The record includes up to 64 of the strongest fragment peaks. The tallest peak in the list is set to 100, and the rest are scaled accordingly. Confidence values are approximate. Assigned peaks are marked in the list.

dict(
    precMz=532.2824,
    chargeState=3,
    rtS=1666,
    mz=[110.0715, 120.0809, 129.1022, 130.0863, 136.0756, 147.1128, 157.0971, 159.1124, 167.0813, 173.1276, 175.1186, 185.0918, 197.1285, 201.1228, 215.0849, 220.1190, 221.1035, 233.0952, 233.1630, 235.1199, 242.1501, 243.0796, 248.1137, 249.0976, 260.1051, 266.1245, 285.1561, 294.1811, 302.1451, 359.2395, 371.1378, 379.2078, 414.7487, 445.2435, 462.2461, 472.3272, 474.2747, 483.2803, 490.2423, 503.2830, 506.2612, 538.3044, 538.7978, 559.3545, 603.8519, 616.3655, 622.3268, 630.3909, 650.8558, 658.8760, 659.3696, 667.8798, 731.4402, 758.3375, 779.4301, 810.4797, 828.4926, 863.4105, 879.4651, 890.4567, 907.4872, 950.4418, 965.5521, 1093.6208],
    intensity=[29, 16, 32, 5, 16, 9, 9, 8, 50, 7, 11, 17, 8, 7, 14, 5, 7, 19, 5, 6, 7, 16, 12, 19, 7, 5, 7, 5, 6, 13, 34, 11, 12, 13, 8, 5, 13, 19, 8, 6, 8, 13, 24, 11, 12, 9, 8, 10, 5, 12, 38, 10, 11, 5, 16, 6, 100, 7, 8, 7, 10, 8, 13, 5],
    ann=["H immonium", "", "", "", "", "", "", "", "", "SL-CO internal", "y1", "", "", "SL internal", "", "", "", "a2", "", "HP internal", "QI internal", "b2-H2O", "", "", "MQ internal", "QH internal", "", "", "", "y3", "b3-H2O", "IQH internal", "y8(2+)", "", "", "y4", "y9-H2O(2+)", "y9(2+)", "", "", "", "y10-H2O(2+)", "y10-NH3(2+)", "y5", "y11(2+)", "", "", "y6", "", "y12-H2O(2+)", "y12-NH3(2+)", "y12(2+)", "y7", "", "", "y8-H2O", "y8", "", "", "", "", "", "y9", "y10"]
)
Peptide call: EMQIQHPTASLIAR
Reliability: firm
Also possible: none in contention
Elemental formula: C68H115N21O21S | Theoretical neutral mass: 1593.8297 Da | Explained intensity: 56% | Backbone bonds with an ion: 11 of 13 | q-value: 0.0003 | Measured neutral mass: 1593.825 Da | Residues whose order the peaks leave open: E1-M2, I12-A13
Probably co-isolated: GVQYLNEIK (2+), giving 147.1128 y1; 157.0971 b2; 285.1561 b3; 503.2830 y4; 616.3655 y5; 779.4301 y6; 907.4872 y7

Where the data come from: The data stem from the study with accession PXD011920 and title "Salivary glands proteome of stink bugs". The sample: material: salivary glands (mature females); extract: soluble protein, trypsin digest. Enzymatic digestion was performed using trypsin. Run on Q Exactive Plus.